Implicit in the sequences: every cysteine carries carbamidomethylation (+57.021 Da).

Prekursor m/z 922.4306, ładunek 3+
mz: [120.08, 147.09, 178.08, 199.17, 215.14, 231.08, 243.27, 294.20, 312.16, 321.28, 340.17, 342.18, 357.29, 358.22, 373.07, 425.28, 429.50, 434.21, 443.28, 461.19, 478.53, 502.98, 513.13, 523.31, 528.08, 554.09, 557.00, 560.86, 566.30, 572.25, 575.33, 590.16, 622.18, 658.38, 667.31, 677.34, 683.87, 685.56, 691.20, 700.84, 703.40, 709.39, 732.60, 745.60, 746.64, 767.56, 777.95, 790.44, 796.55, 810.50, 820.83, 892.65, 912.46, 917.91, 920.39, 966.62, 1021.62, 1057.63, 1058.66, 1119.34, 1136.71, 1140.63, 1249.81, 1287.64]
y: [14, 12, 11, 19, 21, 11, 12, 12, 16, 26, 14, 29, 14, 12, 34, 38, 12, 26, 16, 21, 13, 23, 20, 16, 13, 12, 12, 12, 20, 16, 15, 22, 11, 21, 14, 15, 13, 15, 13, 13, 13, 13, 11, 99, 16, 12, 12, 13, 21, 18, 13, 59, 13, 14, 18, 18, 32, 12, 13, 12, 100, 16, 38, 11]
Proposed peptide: ETETFSDSS[Phospho]PIEIIDEFPTLISSK - 70%; alternatively ETETFSDS[Phospho]SPIEIIDEFPTLISSK - 20%
Localization is not certain.
Precursor neutral mass: 2764.270 Da
Fragment ions (first sequence):
ion	m/z
y(1)	147.09
y(3)	321.28
y(7)	745.60
y(8)	892.65
y(9)	1021.62
y(10)	1136.71
y(11)	1249.81
b(4)	461.19
b(7)	810.50
b(3)-18	342.18
b(4)-18	443.28
b(6)-18	677.34
imm F	120.08

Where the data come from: Sample from Homo sapiens. The sample: material: formalin-fixed paraffin-embedded brain tissue; clinical group: glioblastoma multiforme. Run on Orbitrap Fusion Lumos. Low-resolution MS/MS; allow 0.5 m/z on fragment masses.